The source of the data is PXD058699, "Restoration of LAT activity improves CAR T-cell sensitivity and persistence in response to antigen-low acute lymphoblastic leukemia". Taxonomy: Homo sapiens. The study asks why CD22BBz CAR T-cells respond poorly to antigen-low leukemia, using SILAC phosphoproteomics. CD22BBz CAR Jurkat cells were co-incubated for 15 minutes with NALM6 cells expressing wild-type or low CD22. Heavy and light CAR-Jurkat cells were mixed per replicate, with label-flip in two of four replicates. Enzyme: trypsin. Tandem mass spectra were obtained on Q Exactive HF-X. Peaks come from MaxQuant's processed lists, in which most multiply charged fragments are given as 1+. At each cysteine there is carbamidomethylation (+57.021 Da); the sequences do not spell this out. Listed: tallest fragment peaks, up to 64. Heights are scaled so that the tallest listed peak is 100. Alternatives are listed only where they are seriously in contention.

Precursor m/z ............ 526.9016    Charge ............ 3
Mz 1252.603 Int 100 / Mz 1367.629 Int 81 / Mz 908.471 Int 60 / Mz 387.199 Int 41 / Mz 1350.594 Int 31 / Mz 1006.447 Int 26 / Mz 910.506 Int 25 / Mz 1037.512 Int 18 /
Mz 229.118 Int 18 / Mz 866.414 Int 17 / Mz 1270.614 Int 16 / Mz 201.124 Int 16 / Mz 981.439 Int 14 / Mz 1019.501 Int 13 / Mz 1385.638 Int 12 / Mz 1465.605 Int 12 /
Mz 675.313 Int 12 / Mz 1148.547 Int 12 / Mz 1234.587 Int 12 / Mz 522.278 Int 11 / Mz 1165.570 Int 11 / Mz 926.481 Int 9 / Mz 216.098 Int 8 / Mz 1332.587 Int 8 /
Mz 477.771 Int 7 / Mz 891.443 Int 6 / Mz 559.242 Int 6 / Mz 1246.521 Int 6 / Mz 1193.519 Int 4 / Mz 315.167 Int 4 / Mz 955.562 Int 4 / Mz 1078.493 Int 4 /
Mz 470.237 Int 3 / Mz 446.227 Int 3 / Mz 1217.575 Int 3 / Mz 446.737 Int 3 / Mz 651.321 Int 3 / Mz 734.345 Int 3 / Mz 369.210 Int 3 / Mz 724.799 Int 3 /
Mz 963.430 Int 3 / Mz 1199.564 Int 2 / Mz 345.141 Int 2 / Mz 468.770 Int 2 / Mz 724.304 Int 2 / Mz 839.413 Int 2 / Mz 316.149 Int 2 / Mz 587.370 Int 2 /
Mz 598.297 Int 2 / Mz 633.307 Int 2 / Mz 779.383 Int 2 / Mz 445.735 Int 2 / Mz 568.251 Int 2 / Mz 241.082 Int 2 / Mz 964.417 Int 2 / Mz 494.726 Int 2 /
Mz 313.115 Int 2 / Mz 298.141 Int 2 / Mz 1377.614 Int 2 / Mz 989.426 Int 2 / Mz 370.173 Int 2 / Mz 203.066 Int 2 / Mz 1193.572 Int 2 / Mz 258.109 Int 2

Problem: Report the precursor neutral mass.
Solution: 1577.683 Da, where the mass equals 3 times (m/z − 1.00728).

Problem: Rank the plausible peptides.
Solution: LDSQEPGRQT[Phospho]PDR (confidence 0.99)

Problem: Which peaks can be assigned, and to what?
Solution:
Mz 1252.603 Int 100 [y11-H3PO4+] / Mz 1367.629 Int 81 [y12-H3PO4+] / Mz 908.471 Int 60 [y8-H3PO4+] / Mz 387.199 Int 41 [y3+] / Mz 1350.594 Int 31 [?] / Mz 1006.447 Int 26 [y8+] / Mz 910.506 Int 25 [?] / Mz 1037.512 Int 18 [y9-H3PO4+] /
Mz 229.118 Int 18 [b2+] / Mz 866.414 Int 17 [?] / Mz 1270.614 Int 16 [?] / Mz 201.124 Int 16 [a2+] / Mz 981.439 Int 14 [?] / Mz 1019.501 Int 13 [?] / Mz 1385.638 Int 12 [?] / Mz 1465.605 Int 12 [y12+] /
Mz 675.313 Int 12 [?] / Mz 1148.547 Int 12 [?] / Mz 1234.587 Int 12 [?] / Mz 522.278 Int 11 [?] / Mz 1165.570 Int 11 [y10-H3PO4+] / Mz 926.481 Int 9 [?] / Mz 216.098 Int 8 [internal-SQ] / Mz 1332.587 Int 8 [?] /
Mz 477.771 Int 7 [?] / Mz 891.443 Int 6 [?] / Mz 559.242 Int 6 [y9-H2O++] / Mz 1246.521 Int 6 [y10-NH3+] / Mz 1193.519 Int 4 [?] / Mz 315.167 Int 4 [?] / Mz 955.562 Int 4 [?] / Mz 1078.493 Int 4 [?] /
Mz 470.237 Int 3 [y4-H3PO4+] / Mz 446.227 Int 3 [?] / Mz 1217.575 Int 3 [?] / Mz 446.737 Int 3 [?] / Mz 651.321 Int 3 [?] / Mz 734.345 Int 3 [?] / Mz 369.210 Int 3 [?] / Mz 724.799 Int 3 [y12-NH3++] /
Mz 963.430 Int 3 [?] / Mz 1199.564 Int 2 [?] / Mz 345.141 Int 2 [internal-SQE] / Mz 468.770 Int 2 [?] / Mz 724.304 Int 2 [y12-H2O++] / Mz 839.413 Int 2 [?] / Mz 316.149 Int 2 [b3+] / Mz 587.370 Int 2 [?] /
Mz 598.297 Int 2 [y5-H3PO4+] / Mz 633.307 Int 2 [?] / Mz 779.383 Int 2 [?] / Mz 445.735 Int 2 [?] / Mz 568.251 Int 2 [y9++] / Mz 241.082 Int 2 [?] / Mz 964.417 Int 2 [?] / Mz 494.726 Int 2 [y8-H2O++] /
Mz 313.115 Int 2 [?] / Mz 298.141 Int 2 [b3-H2O+] / Mz 1377.614 Int 2 [?] / Mz 989.426 Int 2 [y8-NH3+] / Mz 370.173 Int 2 [y3-NH3+] / Mz 203.066 Int 2 [internal-DS] / Mz 1193.572 Int 2 [?] / Mz 258.109 Int 2 [internal-QE]

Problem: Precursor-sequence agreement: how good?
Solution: The calculated m/z equals 526.9018; accordingly, the error equals -0.3 ppm.

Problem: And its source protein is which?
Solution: Uncharacterized protein CXorf38 (CXorf38, Q8TB03), residues 305 to 317.